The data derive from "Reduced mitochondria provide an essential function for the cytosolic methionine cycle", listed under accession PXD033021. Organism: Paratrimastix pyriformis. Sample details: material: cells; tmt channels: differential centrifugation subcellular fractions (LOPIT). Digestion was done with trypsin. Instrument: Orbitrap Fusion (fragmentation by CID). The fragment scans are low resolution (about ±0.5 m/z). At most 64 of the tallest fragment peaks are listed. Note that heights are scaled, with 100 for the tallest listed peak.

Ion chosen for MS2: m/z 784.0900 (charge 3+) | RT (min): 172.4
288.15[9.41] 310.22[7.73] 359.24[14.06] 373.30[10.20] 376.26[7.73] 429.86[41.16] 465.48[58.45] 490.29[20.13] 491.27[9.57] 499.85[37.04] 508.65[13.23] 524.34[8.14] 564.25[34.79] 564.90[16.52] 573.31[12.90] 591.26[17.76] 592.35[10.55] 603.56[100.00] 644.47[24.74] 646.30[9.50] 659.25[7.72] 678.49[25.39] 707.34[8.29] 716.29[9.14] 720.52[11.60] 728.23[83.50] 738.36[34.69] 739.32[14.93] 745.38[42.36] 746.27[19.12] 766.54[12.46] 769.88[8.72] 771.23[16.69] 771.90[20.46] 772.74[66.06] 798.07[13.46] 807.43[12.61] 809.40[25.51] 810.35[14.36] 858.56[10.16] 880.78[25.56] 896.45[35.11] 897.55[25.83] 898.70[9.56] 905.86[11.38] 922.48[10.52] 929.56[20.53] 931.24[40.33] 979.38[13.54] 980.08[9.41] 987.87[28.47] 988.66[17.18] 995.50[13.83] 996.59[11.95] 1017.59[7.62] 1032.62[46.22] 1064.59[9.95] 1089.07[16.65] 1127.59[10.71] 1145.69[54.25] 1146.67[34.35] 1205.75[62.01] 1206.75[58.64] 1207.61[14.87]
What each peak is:
  288.15 y2 +LR
  359.24 y3 +A
  490.29 y4 +M
  591.26 y5 +T
  738.36 y6 +F
  809.40 y7 +A
  896.45 y8 +S
  995.50 y9 +V
  1205.75 y11 +PL
  603.56 y11 2+
  646.30 b4
  745.38 b5 +V
  858.56 b6 +L
  429.86 b6 2+
  929.56 b7 +A
  1145.69 b9 +SE
  678.49 b11 2+ +PL
  728.23 b12 2+ +V
  771.90 b13 2+ +S
  807.43 b14 2+ +A
  880.78 b15 2+ +F
  931.24 b16 2+ +T
  1089.07 b19 2+ +MAL
  1127.59 b9-H2O
  798.07 b14-H2O 2+
  573.31 y5-H2O or b9 2+
  739.32 y6 13C
  746.27 b5 13C
  810.35 y7 13C
  897.55 y8 13C
  1146.67 b9 13C
  1206.75 y11 13C
Peptide: (tmt)-DTAEVLASEPLVSAFTMALR
Probability: 0.99
Molecular formula: C101[13C]4H173N24[15N]O33S | Calculated mass: 2349.2453 Da | Share of listed intensity explained: 62% | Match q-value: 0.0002 | Protein match: Peroxisomal assembly protein PEX3 (PAPYR_5495, A0ABQ8UHP2) | Residues: 310-329 | Observed mass: 2349.248 Da